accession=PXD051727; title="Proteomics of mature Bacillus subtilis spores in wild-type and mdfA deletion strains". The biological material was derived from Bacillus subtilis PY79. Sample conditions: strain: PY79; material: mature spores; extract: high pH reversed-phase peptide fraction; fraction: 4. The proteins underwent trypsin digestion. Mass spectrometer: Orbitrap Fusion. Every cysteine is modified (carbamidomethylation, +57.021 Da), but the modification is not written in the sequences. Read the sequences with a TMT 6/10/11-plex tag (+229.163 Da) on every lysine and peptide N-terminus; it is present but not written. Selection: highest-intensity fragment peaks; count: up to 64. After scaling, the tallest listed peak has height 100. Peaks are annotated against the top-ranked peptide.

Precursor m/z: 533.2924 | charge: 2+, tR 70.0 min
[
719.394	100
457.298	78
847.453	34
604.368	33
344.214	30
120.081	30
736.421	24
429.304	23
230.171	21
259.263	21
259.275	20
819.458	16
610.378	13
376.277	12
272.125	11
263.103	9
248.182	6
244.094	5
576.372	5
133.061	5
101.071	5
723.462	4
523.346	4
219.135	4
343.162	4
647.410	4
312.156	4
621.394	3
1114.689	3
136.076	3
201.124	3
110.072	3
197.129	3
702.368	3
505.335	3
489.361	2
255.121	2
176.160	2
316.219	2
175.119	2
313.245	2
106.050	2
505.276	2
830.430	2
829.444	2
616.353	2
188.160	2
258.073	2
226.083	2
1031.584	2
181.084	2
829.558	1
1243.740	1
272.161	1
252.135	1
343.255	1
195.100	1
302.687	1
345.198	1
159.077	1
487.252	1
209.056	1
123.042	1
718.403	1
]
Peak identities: 101.071 -> Q immonium, 106.050 -> y1, 120.081 -> F immonium, 201.124 -> y2-H2O, 219.135 -> y2, 230.171 -> tag ion, 244.094 -> internal-DQ, 263.103 -> internal-FD, 316.219 -> a1, 344.214 -> b1, 429.304 -> a2, 457.298 -> b2, 576.372 -> a3, 604.368 -> b3, 702.368 -> b4-NH3, 719.394 -> b4, 819.458 -> a5, 829.444 -> b5-H2O, 830.430 -> b5-NH3, 847.453 -> b5
Sequence: NIFDQLS
Confidence: 0.99
Molecular formula: C45[13C]4H77N10[15N]O15
Precursor error: -0.3 ppm
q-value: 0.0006
Measured neutral mass: 1064.570 Da
Order not fixed by the main ion series: none